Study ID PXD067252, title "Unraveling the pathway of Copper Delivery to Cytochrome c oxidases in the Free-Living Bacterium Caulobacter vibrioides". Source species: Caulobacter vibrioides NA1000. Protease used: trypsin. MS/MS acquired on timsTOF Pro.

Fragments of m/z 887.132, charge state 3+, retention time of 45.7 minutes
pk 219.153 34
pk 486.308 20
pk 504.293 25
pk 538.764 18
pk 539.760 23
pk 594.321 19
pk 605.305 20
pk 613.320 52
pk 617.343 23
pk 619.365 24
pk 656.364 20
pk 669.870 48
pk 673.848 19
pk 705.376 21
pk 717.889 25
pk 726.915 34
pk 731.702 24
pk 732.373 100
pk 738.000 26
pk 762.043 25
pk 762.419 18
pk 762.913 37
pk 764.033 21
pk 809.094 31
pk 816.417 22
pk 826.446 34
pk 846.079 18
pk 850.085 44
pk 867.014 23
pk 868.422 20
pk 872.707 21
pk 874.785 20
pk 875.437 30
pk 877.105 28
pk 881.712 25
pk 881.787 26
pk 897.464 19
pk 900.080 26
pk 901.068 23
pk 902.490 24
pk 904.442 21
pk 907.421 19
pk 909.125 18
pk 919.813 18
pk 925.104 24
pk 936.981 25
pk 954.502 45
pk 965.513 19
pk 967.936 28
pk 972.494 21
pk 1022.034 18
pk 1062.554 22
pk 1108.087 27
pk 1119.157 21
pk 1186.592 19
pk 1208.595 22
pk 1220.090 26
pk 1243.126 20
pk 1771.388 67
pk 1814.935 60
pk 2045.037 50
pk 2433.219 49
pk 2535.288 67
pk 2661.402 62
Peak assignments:
486.308: y4
617.343: y5 +M
732.373: y6 +D
1208.595: y10
2433.219: y22
669.870: b13^2
826.446: b16^2 +IAE
1814.935: b17 +Y
1022.034: b19^2 +LD
1243.126: b23^2
717.889: b14-NH3^2
Match: LLSGNSNRPLSQAIAEYLDMPLTR
How sure: 90%
Runners-up: none
Formula: C115H191N33O37S
Matched intensity: 22%
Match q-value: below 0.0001
Protein: Ribose-phosphate pyrophosphokinase (prs, B8GZV1)
Residues: 3-26
Neutral mass: 2658.374 Da
Order not fixed by the main ion series: S3-A13, A15-E16, P21-T23